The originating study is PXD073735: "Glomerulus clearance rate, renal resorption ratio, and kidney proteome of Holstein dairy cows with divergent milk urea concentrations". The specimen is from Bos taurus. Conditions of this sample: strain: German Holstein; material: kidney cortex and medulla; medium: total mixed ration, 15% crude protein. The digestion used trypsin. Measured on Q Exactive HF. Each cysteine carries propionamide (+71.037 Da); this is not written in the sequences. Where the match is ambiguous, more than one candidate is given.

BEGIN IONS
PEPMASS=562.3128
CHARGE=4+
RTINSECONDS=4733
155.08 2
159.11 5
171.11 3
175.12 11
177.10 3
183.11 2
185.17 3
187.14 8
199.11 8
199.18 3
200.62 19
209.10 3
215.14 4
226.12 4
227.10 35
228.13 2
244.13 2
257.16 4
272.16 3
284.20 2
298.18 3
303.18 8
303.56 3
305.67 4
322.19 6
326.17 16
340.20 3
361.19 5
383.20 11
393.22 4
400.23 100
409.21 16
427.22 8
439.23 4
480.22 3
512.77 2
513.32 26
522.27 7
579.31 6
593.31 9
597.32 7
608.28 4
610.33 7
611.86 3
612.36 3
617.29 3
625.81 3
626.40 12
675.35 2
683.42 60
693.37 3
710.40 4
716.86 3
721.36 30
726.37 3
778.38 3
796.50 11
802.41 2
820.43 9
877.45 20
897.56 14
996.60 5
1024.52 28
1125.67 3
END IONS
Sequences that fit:
#1 IAHAEAQVGFPEVTLGILPGAR - near certain, 99%
Modified residues: none
Theoretical neutral mass: 2245.2219 Da
Error: +0.1 ppm
Intensity explained: 86%
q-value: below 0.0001
Protein: Peroxisomal bifunctional enzyme (EHHADH, A0AAA9SND8)
Location: 113-134
Precursor neutral mass: 2245.222 Da
Stretches of unproven order: I1-H3, G20-A21
What each peak is: 155.08 (int. PG), 171.11 (int. LG), 175.12 (y1), 187.14 (int. TL-CO), 199.11 (int. PE-CO), 200.62 (y4^2), 209.10 (int. AH), 215.14 (int. TL), 226.12 (int. PGA), 227.10 (int. PE), 228.13 (int. QV), 257.16 (y5^2), 272.16 (int. TLG), 284.20 (int. LGI), 303.18 (y3), 322.19 (b3), 326.17 (int. PEV), 361.19 (b7^2), 383.20 (y4-NH3), 393.22 (b4), 400.23 (y4), 427.22 (int. PEVT), 439.23 (b9^2), 512.77 (b10^2), 513.32 (y5), 522.27 (b5), 593.31 (b6), 597.32 (int. PEVTLG), 611.86 (y12^2), 612.36 (y12^2 iso1), 617.29 (b12-NH3^2), 625.81 (b12^2), 626.40 (y6), 675.35 (b13^2), 683.42 (y7), 693.37 (a7), 716.86 (b14-H2O^2), 721.36 (b7), 796.50 (y8), 820.43 (b8), 877.45 (b9), 897.56 (y9), 1024.52 (b10), 1125.67 (y11)